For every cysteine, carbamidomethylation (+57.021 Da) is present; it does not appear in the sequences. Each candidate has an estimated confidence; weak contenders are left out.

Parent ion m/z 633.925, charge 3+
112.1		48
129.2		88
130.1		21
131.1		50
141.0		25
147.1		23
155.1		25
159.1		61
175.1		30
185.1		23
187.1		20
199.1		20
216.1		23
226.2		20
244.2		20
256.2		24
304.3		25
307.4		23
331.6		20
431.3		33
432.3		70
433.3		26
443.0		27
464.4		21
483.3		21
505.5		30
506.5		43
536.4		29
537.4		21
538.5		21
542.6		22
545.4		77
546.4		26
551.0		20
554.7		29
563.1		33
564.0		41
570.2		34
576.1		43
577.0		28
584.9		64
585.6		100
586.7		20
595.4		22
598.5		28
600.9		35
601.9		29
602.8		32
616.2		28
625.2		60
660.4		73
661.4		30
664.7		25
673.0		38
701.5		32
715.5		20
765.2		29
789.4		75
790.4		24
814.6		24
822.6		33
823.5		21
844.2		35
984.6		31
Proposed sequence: GTDDS(+79.97)PKDSQEDLQER (likely); alternatively GTDDSPKDS(+79.97)QEDLQER (long shot)
The site of the modification is ambiguous.
Neutral mass: 1898.753 Da
Fragment annotation (top candidate): a2 = 131.1; b2-18 = 141.0; b2 = 159.1; y1 = 175.1; b3-18 = 256.2; y2 = 304.3; y3 = 432.3; y3 iso1 = 433.3; b9-18(2+) = 483.3; y4 = 545.4; y4 iso1 = 546.4; parent-98(3+) = 600.9; y5 = 660.4; y5 iso1 = 661.4; y11(2+) = 673.0; y6 = 789.4; y6 iso1 = 790.4; b15-98(2+) = 814.6; y14-98(2+) = 822.6

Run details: The sample was prepared from Homo sapiens. Recorded for this sample: material: fresh frozen brain tissue; clinical group: normal brain. MS instrument: Orbitrap Fusion Lumos. The fragment scans are low resolution (about ±0.5 m/z).